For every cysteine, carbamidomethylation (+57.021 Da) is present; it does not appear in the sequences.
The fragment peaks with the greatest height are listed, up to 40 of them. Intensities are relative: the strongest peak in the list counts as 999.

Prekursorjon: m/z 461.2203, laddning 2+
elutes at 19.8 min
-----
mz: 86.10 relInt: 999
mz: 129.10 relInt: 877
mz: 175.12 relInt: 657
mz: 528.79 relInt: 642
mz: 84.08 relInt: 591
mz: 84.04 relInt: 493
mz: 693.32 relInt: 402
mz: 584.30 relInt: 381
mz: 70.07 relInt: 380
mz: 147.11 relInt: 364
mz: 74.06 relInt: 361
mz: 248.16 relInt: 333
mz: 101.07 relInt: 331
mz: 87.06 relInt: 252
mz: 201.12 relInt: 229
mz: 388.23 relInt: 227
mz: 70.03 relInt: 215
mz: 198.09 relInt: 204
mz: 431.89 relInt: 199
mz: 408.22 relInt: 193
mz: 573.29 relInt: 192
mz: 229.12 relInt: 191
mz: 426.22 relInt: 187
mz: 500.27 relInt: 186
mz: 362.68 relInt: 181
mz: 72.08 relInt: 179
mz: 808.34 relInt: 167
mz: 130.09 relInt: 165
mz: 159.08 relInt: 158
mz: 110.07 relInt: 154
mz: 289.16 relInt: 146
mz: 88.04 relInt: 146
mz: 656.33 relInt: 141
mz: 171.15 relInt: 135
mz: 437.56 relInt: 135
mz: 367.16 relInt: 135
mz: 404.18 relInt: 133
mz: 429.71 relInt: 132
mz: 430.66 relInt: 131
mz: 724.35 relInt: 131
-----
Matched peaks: 175.12 [y1], 693.32 [y6], 808.34 [y7], 229.12 [b2], 201.12 [a2], 74.06 [imm. T], 84.04 [imm. Q-NH3], 86.10 [imm. L/I], 88.04 [imm. D], 101.07 [imm. Q]
Possible peptides:
1. LDSSTQDR: 75%
2. LDM(ox)EIER: 10%
Different peptides fit this precursor.

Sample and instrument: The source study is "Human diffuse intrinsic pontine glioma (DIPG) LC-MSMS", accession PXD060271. Taxonomy: Homo sapiens. Enzyme used for proteolysis: trypsin. Spectra were recorded on Q Exactive HF using HCD fragmentation.